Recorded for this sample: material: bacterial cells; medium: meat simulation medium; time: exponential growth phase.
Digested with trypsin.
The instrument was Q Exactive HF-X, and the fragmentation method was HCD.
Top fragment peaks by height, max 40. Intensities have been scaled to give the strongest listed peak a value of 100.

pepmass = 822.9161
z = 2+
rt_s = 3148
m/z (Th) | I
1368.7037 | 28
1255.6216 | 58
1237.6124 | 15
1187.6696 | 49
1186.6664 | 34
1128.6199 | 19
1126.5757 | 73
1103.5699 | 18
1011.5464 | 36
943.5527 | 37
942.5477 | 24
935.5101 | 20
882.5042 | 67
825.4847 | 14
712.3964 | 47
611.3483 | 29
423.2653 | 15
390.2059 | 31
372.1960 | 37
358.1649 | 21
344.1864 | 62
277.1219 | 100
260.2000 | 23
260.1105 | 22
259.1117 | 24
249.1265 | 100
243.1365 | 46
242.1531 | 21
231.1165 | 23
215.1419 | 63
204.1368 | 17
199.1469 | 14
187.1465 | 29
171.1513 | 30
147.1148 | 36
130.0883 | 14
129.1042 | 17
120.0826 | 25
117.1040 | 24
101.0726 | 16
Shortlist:
1) EFLEDEGLTSTYIK (99%)
Theoretical neutral mass: 1643.7930 Da
Backbone bonds with an ion: 11 of 13
Protein's organism: Leuconostoc gasicomitatum
Neutral mass: 1643.818 Da
Annotated peaks: 147.1148 (y1); 260.2000 (y2); 423.2653 (y3); 611.3483 (y5); 712.3964 (y6); 825.4847 (y7); 882.5042 (y8); 1011.5464 (y9); 1126.5757 (y10); 1255.6216 (y11); 1368.7037 (y12); 277.1219 (b2); 390.2059 (b3); 129.1042 (y1-18); 130.0883 (y1-17); 1237.6124 (y11-18); 259.1117 (b2-18); 372.1960 (b3-18); 249.1265 (a2); 187.1465 (LT-28 internal); 215.1419 (LT internal); 243.1365 (LE internal); 358.1649 (LED internal); 120.0826 (imm. F)